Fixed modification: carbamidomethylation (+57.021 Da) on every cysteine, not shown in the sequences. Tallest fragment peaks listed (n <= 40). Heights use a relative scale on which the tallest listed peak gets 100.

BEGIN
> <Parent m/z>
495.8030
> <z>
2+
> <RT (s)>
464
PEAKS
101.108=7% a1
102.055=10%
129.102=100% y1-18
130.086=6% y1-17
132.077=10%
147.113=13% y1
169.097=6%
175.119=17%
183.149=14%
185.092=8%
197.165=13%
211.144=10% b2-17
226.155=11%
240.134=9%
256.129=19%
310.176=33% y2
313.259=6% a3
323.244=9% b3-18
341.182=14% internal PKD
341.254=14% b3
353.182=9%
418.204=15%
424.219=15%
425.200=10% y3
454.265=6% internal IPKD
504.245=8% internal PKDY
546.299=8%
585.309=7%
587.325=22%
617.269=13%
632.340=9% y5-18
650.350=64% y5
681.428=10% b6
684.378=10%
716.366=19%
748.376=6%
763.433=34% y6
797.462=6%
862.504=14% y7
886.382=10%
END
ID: KVIPKDYK
Certainty: secure
Modified residues: none
Molecular formula: C47H79N11O12
Precursor mass error: +0.5 ppm
Matched intensity: 59%
Cleavages seen: 6 of 7
Precursor neutral mass: 989.591 Da

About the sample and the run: The sample is from Homo sapiens. Proteolysis: trypsin. The fragmentation method was HCD, and the measurements were made on Q Exactive.